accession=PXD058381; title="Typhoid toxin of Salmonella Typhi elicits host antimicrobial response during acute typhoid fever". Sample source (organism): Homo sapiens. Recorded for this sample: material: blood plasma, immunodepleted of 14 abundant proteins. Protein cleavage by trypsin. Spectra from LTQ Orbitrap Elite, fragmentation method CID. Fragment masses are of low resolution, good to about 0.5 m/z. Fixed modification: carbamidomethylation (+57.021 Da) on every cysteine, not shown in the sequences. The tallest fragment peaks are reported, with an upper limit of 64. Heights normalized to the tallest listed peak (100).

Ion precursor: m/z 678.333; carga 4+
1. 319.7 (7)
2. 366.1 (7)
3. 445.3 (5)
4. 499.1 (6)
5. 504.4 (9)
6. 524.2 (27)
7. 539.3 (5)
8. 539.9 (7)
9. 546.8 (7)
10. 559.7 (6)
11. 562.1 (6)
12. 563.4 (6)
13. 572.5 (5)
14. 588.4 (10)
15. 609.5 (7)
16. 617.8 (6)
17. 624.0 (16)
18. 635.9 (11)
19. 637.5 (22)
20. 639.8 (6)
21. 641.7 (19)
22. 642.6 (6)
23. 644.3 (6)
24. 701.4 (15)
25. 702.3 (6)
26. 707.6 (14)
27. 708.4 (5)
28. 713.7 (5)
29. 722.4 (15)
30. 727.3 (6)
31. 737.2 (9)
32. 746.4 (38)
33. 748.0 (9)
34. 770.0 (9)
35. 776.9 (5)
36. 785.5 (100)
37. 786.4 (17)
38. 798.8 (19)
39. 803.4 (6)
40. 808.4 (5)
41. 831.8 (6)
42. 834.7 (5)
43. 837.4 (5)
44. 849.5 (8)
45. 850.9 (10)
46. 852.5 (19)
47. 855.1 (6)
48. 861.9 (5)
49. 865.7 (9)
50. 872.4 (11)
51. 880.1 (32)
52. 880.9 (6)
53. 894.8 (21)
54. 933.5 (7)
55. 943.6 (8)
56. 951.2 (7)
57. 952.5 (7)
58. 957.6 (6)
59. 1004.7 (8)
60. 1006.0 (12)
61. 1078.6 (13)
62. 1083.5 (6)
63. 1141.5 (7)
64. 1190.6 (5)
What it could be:
  [Formyl]-KCSAPEPSQKPPGKPCPGLAYEQR (outside chance)
  KCS[Formyl]APEPSQKPPGKPCPGLAYEQR (outside chance)
  K[Formyl]CSAPEPSQKPPGKPCPGLAYEQR (outside chance)
The fragments leave the site open.
Organism: Homo sapiens
Observed mass: 2709.303 Da
What each peak is under the best match: [(524.2, "y14+++"), (701.4, "b6"), (702.3, "b6 13C"), (737.2, "y13++"), (746.4, "y20+++"), (770.0, "y21+++"), (785.5, "y14++"), (798.8, "y22+++"), (849.5, "y15++"), (852.5, "y23+++"), (933.5, "y8"), (1006.0, "y18++"), (1141.5, "b10"), (1190.6, "y10")]